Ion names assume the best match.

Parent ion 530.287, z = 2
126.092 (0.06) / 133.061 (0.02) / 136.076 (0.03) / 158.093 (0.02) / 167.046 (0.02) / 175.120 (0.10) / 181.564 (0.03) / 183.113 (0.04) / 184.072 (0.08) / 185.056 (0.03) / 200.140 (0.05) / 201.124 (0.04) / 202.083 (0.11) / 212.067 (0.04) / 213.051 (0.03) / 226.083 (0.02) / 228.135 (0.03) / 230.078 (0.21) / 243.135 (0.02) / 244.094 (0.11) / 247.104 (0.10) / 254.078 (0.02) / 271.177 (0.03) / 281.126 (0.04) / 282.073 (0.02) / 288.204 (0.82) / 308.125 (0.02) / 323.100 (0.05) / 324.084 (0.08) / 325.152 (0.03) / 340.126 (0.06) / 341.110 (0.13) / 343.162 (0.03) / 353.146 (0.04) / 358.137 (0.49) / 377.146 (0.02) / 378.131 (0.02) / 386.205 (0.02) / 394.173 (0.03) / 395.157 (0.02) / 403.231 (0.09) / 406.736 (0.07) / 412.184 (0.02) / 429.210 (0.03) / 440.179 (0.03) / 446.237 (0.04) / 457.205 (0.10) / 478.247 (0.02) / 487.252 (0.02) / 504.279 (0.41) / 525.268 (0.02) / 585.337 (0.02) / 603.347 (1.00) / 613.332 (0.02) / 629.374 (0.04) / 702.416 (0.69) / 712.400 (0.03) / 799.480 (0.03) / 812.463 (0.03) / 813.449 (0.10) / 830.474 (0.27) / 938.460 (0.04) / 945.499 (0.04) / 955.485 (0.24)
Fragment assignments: y1 +R (175.12) | y6 (629.37) | y7 +K[Acetyl] (799.48) | y1-NH3 (158.09) | immonium K(ac)-NH3 (126.09)
Best candidate: MEK[Acetyl]GQIVGR (fair, 65%); else DNINKVAER as its M+1 isotope (speculative, 5%)
More than one sequence is compatible with the scan.
Observed mass: 1058.559 Da
Likely co-fragmented peptide: NDQVVTDLR (2+, m/z 530.28): b2 (230.08) | y2 (288.20) | b3 (358.14) | y3 (403.23) | b4 (457.21) | y4 (504.28) | y5 (603.35) | y6 (702.42) | y7 (830.47) | y8 (945.50)

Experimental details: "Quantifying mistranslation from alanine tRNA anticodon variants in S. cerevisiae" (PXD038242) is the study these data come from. This sample is of Saccharomyces cerevisiae origin. Sample conditions: material: cells; medium: medium lacking leucine and uracil. The peptides come from proteins digested with trypsin. Acquisition details: instrument Orbitrap Eclipse, fragmentation HCD.